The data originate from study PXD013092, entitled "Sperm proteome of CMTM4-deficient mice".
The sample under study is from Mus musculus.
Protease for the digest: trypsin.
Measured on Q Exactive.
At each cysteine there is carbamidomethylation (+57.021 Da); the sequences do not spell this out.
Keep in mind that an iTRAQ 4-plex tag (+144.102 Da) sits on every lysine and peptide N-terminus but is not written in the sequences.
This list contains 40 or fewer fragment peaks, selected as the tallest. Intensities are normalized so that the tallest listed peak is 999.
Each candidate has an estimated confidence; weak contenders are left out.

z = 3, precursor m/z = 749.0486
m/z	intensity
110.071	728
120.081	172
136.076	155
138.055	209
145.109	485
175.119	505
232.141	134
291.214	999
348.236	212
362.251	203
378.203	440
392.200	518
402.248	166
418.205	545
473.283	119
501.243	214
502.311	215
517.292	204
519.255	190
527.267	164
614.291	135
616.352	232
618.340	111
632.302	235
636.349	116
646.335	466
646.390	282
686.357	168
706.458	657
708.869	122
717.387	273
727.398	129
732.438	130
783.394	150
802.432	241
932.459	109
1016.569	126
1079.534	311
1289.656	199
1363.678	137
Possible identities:
  MLQEHVGNLGSSSDLASTVR, 90%
Modified residues: only the fixed ones
Chemical formula: C90[13C]3H157N28[15N]O33S
Monoisotopic mass: 2244.1290 Da
Mass error: -2.3 ppm
Share of listed intensity explained: 37%
Protein match: Cytoskeleton-associated protein 4 (Ckap4, Q8BMK4)
Protein positions: 430-449
Species: Mus musculus
Precursor neutral mass: 2244.124 Da
Order not shown by the fragments: M1-Q3, G7-N8, G10-D14, L15-V19
Ion assignments: {"110.071": "immonium H", "145.109": "intact tag", "175.119": "y1", "392.200": "b5++", "517.292": "b3", "527.267": "b8++", "618.340": "a4", "646.335": "b4", "646.390": "y6", "783.394": "b5", "1079.534": "y11", "1363.678": "y14"}